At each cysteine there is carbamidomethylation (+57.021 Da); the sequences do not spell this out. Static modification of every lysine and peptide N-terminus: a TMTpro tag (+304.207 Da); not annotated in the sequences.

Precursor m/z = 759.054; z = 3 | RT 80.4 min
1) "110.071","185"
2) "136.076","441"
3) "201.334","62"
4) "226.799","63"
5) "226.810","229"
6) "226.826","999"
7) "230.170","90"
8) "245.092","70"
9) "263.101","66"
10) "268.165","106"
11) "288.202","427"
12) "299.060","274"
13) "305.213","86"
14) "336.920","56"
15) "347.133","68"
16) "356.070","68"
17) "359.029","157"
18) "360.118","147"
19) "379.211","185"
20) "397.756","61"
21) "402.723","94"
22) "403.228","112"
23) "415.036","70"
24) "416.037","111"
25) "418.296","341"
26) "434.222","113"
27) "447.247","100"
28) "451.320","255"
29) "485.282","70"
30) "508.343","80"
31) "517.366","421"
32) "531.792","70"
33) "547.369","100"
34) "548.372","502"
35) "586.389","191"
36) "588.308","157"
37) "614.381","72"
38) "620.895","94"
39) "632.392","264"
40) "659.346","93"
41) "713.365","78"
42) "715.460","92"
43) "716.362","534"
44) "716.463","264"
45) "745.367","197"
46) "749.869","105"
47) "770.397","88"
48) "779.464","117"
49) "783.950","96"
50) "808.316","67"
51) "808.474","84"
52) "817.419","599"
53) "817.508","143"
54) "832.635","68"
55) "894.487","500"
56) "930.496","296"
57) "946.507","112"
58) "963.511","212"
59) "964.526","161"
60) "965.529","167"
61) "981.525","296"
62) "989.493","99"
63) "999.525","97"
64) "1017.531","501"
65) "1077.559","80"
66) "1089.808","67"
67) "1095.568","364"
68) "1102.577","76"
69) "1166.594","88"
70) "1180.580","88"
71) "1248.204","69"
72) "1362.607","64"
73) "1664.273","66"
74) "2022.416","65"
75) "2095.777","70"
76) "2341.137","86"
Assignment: LVS[+27.9949]FDSNYSLTGANADIR
Certainty: 90%
Chemical formula: C93[13C]7H156N24[15N]2O34; Theoretical neutral mass: 2274.1453 Da; Matched intensity: 47%; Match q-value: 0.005; Species: Bdellovibrio bacteriovorus; Order not fixed by the main ion series: N14-A15, I17-R18
Assignments: 288.202: y(2), 403.228: y(3), 588.308: y(5), 659.346: y(6), 716.362: y(7), 817.419: y(8), 930.496: y(9), 1017.531: y(10), 1180.580: y(11), 418.296: b(1), 517.366: b(2), 632.392: b(3), 779.464: b(4), 894.487: b(5), 981.525: b(6), 1095.568: b(7), 999.525: y(10)-H2O, 614.381: b(3)-H2O, 963.511: b(6)-H2O, 1077.559: b(7)-H2O, 245.092: int S[+27.9949]F-H2O, 263.101: int S[+27.9949]F, 136.076: Imm-Y, 305.213: whole tag

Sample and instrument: Protease for the digest: trypsin. Recorded on Orbitrap Fusion Lumos.